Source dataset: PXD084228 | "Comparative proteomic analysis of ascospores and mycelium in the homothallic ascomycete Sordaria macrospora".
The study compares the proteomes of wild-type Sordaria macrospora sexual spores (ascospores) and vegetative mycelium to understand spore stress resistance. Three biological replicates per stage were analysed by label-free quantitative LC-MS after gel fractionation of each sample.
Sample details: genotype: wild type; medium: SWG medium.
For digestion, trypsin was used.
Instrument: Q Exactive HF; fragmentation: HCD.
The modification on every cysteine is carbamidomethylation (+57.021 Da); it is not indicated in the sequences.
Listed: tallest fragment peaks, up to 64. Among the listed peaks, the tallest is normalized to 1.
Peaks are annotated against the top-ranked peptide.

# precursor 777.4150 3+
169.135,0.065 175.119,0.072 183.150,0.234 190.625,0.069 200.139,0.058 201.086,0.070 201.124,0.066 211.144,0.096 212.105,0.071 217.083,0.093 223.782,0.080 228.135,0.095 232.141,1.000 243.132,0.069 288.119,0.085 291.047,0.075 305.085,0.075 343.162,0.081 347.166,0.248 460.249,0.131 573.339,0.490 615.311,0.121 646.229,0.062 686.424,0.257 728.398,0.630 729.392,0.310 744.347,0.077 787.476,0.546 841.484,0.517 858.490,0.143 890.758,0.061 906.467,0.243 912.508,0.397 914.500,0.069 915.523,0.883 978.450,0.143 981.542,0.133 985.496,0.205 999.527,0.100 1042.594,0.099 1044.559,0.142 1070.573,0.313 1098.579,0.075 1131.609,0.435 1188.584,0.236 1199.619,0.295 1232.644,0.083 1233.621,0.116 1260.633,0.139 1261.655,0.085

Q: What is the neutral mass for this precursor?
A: Result 2329.223 Da; calc: (m/z − 1.00728) × 3.

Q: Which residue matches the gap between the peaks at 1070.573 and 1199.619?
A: Spacing 129.046 -> glutamate (E), residue mass 129.043.

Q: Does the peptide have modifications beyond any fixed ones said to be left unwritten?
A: No reportable modification.

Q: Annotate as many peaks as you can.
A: 175.119 (y1 +R) | 232.141 (y2 +G) | 347.166 (y3 +D) | 460.249 (y4 +L) | 573.339 (y5 +L) | 686.424 (y6 +I) | 787.476 (y7 +T) | 858.490 (y8 +A) | 915.523 (y9 +G) | 1044.559 (y10 +E) | 1131.609 (y11 +S) | 1260.633 (y12 +E) | 615.311 (b5) | 728.398 (b6 +L) | 841.484 (b7 +I) | 912.508 (b8 +A) | 1070.573 (b10 +SA) | 1199.619 (b11 +E) | 981.542 (b9-H2O) | 1042.594 (a10) | 201.086 (internal AE) | 201.124 (internal SL) | 217.083 (internal ES) | 243.132 (internal IE) | 288.119 (internal SAE)

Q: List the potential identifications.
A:
#1 ERIESLIASAESEGATILLDGR 99%

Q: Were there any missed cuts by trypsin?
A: Yes; the enzyme missed 1, after R2.

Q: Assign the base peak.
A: The peak at m/z 232.141 is assigned to y2, which represents the last 2 residues (GR), charge 1+.

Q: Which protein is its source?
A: methylmalonate-semialdehyde dehydrogenase (CoA acylating) (SMACR_04851, A0A8S8ZY10), residues 415 to 436.